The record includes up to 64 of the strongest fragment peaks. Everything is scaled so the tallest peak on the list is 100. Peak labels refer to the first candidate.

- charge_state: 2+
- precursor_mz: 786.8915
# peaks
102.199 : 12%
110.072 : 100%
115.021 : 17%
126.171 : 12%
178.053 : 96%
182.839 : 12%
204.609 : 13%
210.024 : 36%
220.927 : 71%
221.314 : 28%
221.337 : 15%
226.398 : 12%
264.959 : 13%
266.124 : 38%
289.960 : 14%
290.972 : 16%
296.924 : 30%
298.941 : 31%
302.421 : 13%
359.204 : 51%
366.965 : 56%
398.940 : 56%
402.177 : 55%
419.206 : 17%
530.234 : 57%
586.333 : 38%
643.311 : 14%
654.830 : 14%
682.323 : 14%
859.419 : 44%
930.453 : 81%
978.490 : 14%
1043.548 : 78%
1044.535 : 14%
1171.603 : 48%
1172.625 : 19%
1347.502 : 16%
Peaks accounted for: 359.204 y3, 586.333 y5, 859.419 y8, 930.453 y9, 1043.548 y10, 1171.603 y11, 654.830 y12(2+), 402.177 b3, 530.234 b4, 643.311 b5, 266.124 int(HQ), 110.072 immonium H
Match: YTHQLASADNIPSR
Reliability: 0.99
Modified residues: none
Elemental formula: C67H105N21O23
Precursor mass error: -0.5 ppm
Matched intensity: 49%

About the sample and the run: Proteolysis: trypsin. Analysis was carried out on Orbitrap Fusion. Multiply charged fragments may be listed at their singly charged m/z, since the data were charge-deconvoluted.